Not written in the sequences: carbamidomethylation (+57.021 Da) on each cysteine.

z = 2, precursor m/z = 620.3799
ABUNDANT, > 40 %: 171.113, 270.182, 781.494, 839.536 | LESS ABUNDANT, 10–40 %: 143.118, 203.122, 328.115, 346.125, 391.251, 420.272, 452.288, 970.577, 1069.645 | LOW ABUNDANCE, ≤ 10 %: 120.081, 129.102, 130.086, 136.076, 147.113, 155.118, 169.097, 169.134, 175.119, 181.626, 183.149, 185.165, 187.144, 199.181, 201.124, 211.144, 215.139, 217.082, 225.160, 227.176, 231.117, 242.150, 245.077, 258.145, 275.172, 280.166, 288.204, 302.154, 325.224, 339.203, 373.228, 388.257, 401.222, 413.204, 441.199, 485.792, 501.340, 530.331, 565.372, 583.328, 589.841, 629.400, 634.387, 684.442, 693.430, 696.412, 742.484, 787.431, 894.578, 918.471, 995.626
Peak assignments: {"y1": 147.113, "y2": 275.172, "y3": 388.257, "y4": 501.340, "y5": 629.400, "y6": 742.484, "y7": 839.536, "y7^2+": 420.272, "y8": 970.577, "y8^2+": 485.792, "y9": 1069.645, "b2": 171.113, "b3": 270.182, "b4": 401.222, "y1-18": 129.102, "y1-17": 130.086, "y2-17": 258.145, "a2": 143.118, "a4": 373.228, "int PL-28": 183.149, "int LI-28": 199.181, "int VM-28": 203.122, "int PL": 211.144, "int LI": 227.176, "int VM": 231.117, "int LQ": 242.150, "int PLQ": 339.203, "int PLQL": 452.288, "int PLQLI": 565.372, "int PLQLIQ": 693.430}
Assignment: AVVMPLQLIQK (prob. 99%)
Modifications: none
Molecular formula: C57H102N14O14S
Calculated monoisotopic mass: 1238.7421 Da
Error: +2.6 ppm
Precursor neutral mass: 1238.745 Da
Stretches of unproven order: A1-V2

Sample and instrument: The sample is from Cricetulus griseus. The digestion used trypsin. MS2 spectra: HCD, acquired on Orbitrap Eclipse.